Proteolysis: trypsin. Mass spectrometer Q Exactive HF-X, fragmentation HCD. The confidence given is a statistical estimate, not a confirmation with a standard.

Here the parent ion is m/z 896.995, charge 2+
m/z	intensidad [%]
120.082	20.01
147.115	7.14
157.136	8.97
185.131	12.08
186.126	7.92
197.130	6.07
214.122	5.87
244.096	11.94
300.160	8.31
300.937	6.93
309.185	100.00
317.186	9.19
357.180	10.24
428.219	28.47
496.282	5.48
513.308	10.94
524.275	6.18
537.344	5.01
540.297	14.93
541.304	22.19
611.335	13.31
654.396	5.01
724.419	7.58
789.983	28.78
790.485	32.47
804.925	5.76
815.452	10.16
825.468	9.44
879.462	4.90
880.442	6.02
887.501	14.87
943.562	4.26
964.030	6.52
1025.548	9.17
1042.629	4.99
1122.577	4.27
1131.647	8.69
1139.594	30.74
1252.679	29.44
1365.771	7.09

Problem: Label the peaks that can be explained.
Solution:
m/z 147.115: y1
m/z 540.297: y4
m/z 611.335: y5
m/z 724.419: y6
m/z 825.468: y7
m/z 1025.548: y9
m/z 1139.594: y10
m/z 1252.679: y11
m/z 1365.771: y12
m/z 804.925: y14²⁺
m/z 185.131: b2
m/z 300.160: b3
m/z 428.219: b4
m/z 541.304: b5
m/z 654.396: b6
m/z 1122.577: y10-NH3
m/z 524.275: b5-NH3
m/z 879.462: b8-H2O
m/z 157.136: a2
m/z 513.308: a5
m/z 244.096: internal DQ
m/z 357.180: internal LDQ

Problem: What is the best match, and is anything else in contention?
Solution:
1. ALDQIINEATLAHQQK: 0.99

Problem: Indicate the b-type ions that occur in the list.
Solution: b2, b3, b4, b5 and b6.